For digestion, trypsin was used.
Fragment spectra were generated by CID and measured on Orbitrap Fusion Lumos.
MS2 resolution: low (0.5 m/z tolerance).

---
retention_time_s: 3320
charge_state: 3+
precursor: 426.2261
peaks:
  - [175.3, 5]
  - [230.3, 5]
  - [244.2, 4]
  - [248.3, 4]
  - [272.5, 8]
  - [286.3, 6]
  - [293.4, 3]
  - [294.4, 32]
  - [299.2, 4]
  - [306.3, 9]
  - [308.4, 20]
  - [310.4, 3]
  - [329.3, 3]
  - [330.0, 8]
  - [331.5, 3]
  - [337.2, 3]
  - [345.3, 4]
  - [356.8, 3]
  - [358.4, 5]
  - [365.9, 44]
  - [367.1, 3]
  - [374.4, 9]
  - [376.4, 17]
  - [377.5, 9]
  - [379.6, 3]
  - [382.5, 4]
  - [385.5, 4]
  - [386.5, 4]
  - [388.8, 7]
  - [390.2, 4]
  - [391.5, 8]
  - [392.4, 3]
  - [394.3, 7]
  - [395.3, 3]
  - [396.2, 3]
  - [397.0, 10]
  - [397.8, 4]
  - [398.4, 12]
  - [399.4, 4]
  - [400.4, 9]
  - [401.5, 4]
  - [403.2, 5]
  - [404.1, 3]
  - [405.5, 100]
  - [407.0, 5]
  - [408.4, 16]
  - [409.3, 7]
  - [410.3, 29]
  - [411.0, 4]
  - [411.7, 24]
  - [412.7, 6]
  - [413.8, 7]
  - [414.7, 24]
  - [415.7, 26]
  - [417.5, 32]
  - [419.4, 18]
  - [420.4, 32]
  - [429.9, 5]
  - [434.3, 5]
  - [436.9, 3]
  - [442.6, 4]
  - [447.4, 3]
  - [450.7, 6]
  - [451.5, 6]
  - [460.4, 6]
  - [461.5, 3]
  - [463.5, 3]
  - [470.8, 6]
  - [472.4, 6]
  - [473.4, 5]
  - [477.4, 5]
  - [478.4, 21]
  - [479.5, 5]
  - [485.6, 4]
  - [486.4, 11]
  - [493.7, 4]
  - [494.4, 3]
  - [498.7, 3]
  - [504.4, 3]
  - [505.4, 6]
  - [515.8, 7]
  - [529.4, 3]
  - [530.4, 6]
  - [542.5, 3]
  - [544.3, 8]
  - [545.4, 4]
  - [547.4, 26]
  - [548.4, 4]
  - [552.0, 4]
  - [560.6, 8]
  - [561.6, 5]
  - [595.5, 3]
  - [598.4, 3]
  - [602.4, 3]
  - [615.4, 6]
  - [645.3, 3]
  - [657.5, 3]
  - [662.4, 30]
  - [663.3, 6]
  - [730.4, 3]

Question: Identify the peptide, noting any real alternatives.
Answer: (tmt)-FTHDQIMR (prob. 0.99)

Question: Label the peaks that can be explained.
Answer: 175.3 = y_1; 306.3 = y_2; 419.4 = y_3; 547.4 = y_4; 662.4 = y_5; 400.4 = y_6²⁺; 478.4 = b_2; 615.4 = b_3; 308.4 = b_3²⁺; 365.9 = b_4²⁺; 486.4 = b_6²⁺; 420.4 = p-H2O³⁺; 479.5 = b_2 isotope; 548.4 = y_4 isotope; 663.3 = y_5 isotope

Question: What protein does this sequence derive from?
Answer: Akirin-1 (AKIRIN1, Q9H9L7), residues 174 to 181 (shared; other genes: 1).

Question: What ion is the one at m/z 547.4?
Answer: The ion y_4 gives the peak at m/z 547.4; it corresponds to the last 4 residues (QIMR), charge 1+.

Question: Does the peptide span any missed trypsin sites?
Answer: None present.